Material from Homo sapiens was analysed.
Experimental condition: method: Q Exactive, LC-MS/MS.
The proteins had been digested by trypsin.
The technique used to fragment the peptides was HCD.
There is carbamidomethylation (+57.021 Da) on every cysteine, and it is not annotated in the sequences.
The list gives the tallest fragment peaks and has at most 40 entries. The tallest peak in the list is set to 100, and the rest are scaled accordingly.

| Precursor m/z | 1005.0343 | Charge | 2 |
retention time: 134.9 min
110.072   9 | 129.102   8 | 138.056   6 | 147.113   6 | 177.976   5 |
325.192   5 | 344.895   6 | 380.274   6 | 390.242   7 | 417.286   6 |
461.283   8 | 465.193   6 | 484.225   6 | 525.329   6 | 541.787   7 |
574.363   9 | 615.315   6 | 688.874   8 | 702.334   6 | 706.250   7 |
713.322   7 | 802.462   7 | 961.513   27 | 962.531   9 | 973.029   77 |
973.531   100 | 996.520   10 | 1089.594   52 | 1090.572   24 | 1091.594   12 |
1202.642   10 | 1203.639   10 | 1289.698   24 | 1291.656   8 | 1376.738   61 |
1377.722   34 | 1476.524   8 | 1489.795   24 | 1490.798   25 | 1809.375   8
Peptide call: GM[Oxidation]TTLLSSLGAQCVIASRK (99%)
Modified residues: oxidation on M2
Explained intensity: 67%
Organism: Homo sapiens
Precursor neutral mass: 2008.054 Da
Assignments: y1-H2O = 129.102, y1 = 147.113, y3 = 390.242, y4 = 461.283, y5 = 574.363, b6-H2O = 615.315, y13++ = 688.874, y8 = 961.513, precursor-CH4SO++ = 973.029, precursor-CH4SO++ isotope = 973.531, precursor-NH3++ = 996.520, y10 = 1089.594, y12 = 1289.698, y13 = 1376.738, y14 = 1489.795, y14 isotope = 1490.798